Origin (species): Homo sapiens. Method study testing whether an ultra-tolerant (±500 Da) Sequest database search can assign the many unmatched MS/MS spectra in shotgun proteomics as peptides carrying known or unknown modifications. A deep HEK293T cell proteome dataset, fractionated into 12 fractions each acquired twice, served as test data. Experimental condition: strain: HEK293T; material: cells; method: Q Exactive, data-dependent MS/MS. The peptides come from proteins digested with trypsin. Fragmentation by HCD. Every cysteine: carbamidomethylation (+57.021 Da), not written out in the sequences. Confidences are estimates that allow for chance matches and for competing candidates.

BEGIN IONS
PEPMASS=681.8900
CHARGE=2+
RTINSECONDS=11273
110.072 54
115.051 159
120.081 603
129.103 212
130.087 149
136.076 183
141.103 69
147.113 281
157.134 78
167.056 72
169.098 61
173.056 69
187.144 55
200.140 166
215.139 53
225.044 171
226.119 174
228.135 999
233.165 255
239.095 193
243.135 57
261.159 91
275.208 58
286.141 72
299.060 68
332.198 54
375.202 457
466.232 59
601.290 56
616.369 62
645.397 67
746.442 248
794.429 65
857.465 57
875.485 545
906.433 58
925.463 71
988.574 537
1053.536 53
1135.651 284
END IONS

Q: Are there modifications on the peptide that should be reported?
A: Yes. Modification(s): carbamylation on the N-terminus.

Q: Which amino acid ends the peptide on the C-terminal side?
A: Lysine [K].

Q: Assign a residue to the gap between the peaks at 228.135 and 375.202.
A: gap=147.067; residue=phenylalanine (F); residue mass=147.068

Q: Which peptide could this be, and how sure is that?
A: [Carbamyl]-ALFLETEQLKK (prob. 99%)

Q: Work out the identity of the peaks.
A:
228.135	b2
120.081	imm F
875.485	y7
988.574	y8
375.202	b3
1135.651	y9
147.113	y1
233.165	LF-CO internal
746.442	y6
129.103	y1-H2O
200.140	a2
115.051	b1
130.087	y1-NH3
261.159	LF internal
645.397	y5
275.208	y2
857.465	y7-H2O
243.135	LE internal
215.139	LE-CO internal

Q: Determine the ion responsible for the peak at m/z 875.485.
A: m/z 875.485 is identified as y7, representing the last 7 residues (ETEQLKK), charge 1+.

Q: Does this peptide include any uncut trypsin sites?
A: The chain stayed uncut after K10, which makes 1.

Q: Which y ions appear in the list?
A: y1, y2, y5, y6, y7, y8 and y9.